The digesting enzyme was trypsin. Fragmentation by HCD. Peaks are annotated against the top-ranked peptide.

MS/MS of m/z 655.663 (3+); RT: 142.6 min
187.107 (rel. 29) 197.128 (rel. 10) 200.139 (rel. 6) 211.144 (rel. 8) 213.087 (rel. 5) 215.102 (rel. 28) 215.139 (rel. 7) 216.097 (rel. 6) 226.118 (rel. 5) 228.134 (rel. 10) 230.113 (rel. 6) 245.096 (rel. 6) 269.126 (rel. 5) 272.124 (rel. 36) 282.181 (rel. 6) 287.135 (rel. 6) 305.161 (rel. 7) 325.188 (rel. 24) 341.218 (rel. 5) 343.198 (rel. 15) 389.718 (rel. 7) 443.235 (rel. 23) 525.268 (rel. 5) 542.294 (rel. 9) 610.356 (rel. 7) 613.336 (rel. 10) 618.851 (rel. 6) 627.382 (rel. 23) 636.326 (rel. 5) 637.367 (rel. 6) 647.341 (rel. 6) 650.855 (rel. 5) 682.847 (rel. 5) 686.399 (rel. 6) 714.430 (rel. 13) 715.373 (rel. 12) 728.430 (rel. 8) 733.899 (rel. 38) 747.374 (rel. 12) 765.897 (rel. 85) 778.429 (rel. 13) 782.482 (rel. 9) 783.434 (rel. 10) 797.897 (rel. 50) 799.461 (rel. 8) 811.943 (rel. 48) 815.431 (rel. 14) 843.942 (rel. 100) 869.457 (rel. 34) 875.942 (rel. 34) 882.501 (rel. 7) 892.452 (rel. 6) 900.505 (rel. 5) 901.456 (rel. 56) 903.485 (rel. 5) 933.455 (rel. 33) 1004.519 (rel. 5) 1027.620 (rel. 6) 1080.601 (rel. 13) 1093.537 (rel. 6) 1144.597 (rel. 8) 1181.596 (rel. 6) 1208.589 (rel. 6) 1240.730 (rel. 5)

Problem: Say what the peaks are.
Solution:
- a2, 187.107
- b2, 215.102
- b3, 272.124
- y2-NH3, 305.161
- y6++, 389.718
- y10-CH4SO++, 650.855
- y10++, 682.847
- y6-CH4SO, 714.430
- y11-CH4SO++, 715.373
- y11++, 747.374
- y12-CH4SO++, 765.897
- y6, 778.429
- y12++, 797.897
- y14-CH4SO++, 843.942
- y14++, 875.942
- y7-CH4SO, 900.505
- y15-CH4SO++, 901.456
- y15++, 933.455
- y9-CH4SO, 1144.597
- y9, 1208.589

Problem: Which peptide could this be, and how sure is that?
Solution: VDGVTERPM[+15.9949]WPM[+15.9949]IVFR
Posterior probability: 99%

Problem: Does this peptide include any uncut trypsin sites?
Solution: There are none.

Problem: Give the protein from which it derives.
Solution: Probable phosphoketolase (CT1524, Q8KCA0), residues 270 to 285.

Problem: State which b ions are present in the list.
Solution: b2 and b3.